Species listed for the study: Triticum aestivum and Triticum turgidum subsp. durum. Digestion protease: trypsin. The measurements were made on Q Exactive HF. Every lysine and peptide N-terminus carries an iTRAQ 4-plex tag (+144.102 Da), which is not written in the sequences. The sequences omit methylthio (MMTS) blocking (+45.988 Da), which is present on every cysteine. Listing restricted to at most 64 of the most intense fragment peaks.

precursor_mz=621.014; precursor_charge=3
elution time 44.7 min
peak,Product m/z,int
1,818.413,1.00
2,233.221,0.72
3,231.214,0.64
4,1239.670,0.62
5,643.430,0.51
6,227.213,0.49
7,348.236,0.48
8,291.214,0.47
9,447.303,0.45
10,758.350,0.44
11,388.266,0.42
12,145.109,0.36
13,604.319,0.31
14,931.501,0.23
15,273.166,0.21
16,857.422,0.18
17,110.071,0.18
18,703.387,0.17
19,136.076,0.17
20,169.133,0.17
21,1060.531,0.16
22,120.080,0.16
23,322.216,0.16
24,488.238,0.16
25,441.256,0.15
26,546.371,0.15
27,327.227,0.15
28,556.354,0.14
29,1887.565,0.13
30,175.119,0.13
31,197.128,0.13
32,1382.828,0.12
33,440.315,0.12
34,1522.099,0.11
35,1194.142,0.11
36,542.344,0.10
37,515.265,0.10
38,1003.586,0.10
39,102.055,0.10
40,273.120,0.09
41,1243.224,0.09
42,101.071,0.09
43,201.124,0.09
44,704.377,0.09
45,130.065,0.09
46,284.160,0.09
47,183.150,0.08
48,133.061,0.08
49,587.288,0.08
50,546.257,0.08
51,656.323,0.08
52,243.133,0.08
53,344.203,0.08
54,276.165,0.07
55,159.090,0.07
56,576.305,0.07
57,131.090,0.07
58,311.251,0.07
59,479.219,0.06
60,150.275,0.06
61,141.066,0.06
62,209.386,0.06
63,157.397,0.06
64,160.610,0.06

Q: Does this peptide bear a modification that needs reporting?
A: No, there is none to report.

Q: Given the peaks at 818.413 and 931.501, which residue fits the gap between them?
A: The residue mass of leucine or isoleucine (L/I) is 113.084, which matches the gap of 113.088.

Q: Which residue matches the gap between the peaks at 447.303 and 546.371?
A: The observed gap, 99.068, agrees with the residue mass of valine (V), 99.068.

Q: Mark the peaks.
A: y1 +K 291.214, y2 +G 348.236, y3 +V 447.303, y4 +V 546.371, y5 +P 643.430, y5²⁺ 322.216, b1 +Q 273.166, b3 +PA 441.256, b4 +Y 604.319, b5 +V 703.387, b6 +D 818.413, b7 +L 931.501, b8 +E 1060.531, b4-NH3 587.288, internal SPV 284.160, internal PAYVD 546.257, immonium Q 101.071, immonium E 102.055, immonium Y 136.076, intact tag 145.109

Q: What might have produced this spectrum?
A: QPAYVDLEASPVVGK
How sure: 0.99
Close rivals: nothing close

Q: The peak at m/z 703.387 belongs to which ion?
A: The peak at m/z 703.387 is b5: the first 5 residues (QPAYV), charge 1+.